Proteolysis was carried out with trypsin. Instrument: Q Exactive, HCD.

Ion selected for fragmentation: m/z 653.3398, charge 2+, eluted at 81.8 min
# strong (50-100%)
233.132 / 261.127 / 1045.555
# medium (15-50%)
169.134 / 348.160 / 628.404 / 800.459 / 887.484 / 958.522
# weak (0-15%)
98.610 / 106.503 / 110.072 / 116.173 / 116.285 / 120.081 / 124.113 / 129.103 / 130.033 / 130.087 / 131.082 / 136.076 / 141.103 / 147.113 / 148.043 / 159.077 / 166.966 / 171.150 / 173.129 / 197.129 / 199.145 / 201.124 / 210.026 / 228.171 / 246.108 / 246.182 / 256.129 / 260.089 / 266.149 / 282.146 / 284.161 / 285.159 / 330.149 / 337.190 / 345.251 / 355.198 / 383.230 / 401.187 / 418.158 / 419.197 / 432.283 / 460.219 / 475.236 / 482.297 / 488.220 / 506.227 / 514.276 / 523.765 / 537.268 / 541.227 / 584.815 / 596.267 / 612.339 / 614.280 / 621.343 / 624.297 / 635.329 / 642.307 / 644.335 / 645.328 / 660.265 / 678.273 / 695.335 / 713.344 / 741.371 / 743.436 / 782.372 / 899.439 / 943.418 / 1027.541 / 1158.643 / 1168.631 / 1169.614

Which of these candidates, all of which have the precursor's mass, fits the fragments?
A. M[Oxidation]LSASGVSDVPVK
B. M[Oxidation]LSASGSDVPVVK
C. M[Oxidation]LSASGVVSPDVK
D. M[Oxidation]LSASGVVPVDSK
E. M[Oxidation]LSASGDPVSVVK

Answer: E, M[Oxidation]LSASGDPVSVVK.

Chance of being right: 0.99
Labelled peaks: {"147.11": "y1", "246.18": "y2", "345.25": "y3", "432.28": "y4", "628.40": "y6", "743.44": "y7", "800.46": "y8", "887.48": "y9", "958.52": "y10", "1045.56": "y11", "1158.64": "y12", "261.13": "b2", "348.16": "b3", "419.20": "b4", "506.23": "b5", "678.27": "b7", "129.10": "y1-H2O", "130.09": "y1-NH3", "228.17": "y2-H2O", "1027.54": "y11-H2O", "514.28": "y11-H2O++", "197.13": "b2-CH4SO", "284.16": "b3-CH4SO", "330.15": "b3-H2O", "355.20": "b4-CH4SO", "401.19": "b4-H2O", "488.22": "b5-H2O", "614.28": "b7-CH4SO", "660.27": "b7-H2O", "943.42": "b10-H2O", "233.13": "a2", "621.34": "prec-CH4SO++", "644.34": "prec-H2O++", "131.08": "internal SA-CO", "159.08": "internal SA", "171.15": "internal VV-CO", "173.13": "internal LS-CO", "199.15": "internal VV", "201.12": "internal LS", "246.11": "internal SAS", "260.09": "internal SGD", "383.23": "internal PVSV", "482.30": "internal PVSVV"}